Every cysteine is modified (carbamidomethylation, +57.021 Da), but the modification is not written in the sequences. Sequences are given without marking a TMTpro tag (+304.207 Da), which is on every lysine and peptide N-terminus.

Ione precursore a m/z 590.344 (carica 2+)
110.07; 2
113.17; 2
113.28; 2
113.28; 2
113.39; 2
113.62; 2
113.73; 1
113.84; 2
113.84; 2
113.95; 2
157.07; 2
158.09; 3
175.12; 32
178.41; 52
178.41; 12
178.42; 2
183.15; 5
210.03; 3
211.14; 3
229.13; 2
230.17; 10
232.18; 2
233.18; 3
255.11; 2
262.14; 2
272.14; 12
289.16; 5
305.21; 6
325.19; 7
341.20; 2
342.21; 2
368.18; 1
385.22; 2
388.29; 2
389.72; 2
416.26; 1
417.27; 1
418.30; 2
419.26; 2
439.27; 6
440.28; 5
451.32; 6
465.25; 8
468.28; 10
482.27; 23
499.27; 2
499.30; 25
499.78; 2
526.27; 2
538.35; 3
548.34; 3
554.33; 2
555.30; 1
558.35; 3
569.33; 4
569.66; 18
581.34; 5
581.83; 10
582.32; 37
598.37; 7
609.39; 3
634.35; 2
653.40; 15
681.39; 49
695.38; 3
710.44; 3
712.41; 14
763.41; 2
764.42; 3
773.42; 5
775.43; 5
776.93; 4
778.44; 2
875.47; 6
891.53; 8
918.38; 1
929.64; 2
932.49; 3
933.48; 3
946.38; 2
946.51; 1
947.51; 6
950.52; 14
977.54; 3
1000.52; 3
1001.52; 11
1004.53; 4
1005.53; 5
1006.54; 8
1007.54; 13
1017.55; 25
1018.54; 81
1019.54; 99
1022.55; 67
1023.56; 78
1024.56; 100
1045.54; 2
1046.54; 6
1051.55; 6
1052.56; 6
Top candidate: YNVPLNR 0.99
Elemental formula: C47[13C]7H87N13[15N]2O14
Explained intensity: 27%
Bonds covered: 6 of 6
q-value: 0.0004
Peaks accounted for:
* 158.09 = y(1)-NH3
* 175.12 = y(1)
* 272.14 = y(2)-NH3
* 289.16 = y(2)
* 305.21 = tag ion
* 325.19 = int PLN
* 385.22 = y(3)-NH3
* 440.28 = a(1)
* 468.28 = b(1)
* 482.27 = y(4)-NH3
* 499.30 = y(4)
* 554.33 = a(2)
* 581.34 = parent-H2O++
* 581.83 = parent-NH3++
* 582.32 = b(2)
* 598.37 = y(5)
* 653.40 = a(3)
* 681.39 = b(3)
* 695.38 = y(6)-NH3
* 712.41 = y(6)
* 778.44 = b(4)
* 891.53 = b(5)

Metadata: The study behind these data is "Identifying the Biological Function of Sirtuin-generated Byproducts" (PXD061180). The sample analysed here came from Homo sapiens. enzyme=trypsin. Fragment spectra were generated by HCD and measured on Orbitrap Fusion Lumos.